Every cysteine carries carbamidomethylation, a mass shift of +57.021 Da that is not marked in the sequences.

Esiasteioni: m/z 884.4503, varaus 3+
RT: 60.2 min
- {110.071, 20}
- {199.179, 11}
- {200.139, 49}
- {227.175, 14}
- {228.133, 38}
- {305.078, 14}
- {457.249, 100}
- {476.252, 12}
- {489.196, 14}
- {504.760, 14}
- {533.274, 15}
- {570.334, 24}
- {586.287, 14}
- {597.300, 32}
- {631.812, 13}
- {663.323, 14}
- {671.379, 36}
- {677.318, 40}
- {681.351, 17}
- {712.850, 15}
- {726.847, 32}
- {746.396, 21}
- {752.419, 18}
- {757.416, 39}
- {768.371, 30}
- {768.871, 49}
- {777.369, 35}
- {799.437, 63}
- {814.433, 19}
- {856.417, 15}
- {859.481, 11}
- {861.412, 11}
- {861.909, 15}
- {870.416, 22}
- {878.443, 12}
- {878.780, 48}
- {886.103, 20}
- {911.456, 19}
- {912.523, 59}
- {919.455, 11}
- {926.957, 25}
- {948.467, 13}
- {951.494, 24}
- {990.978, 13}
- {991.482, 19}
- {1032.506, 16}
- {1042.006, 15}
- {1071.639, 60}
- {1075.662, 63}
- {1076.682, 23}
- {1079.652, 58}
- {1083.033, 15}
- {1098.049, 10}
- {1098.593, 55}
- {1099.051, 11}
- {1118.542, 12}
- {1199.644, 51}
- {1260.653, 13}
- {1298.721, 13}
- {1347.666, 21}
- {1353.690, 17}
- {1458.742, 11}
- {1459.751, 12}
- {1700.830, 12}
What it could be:
1) RAVTTLDGHGGQCVTWLQTLPQGR - confident
Formula: C113H183N37O35S
Theoretical neutral mass: 2650.3398 Da
Bond coverage: 14 of 23
Neutral mass: 2650.329 Da
Order taken from the database: R1-D7, P21-R24
Annotated peaks:
457.249,y4
570.334,y5
671.379,y6
799.437,y7
912.523,y8
1098.593,y9
1199.644,y10
1298.721,y11
1458.742,y12
1700.830,y15
919.455,y16²⁺
757.416,b7
814.433,b8
951.494,b9
476.252,b9²⁺
504.760,b10²⁺
533.274,b11²⁺
597.300,b12²⁺
677.318,b13²⁺
726.847,b14²⁺
777.369,b15²⁺
870.416,b16²⁺
926.957,b17²⁺
990.978,b18²⁺
1098.049,b20²⁺
991.482,b10-NH3
768.371,b15-H2O²⁺
768.871,b15-NH3²⁺
861.412,b16-H2O²⁺
861.909,b16-NH3²⁺
1032.506,b19-H2O²⁺
878.443,p-H2O³⁺
878.780,p-NH3³⁺
110.071,immonium H
1459.751,y12 iso1

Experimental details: Species: Homo sapiens. Sample details: extract: whole proteome; method: triplex SILAC (light/medium/heavy), basic reversed-phase fractionation, Q Exactive; silac mix: light lenalidomide 1 uM, medium lenalidomide 10 uM, heavy DMSO; fraction: 17. The proteins were cleaved with trypsin. Dissociation method: HCD.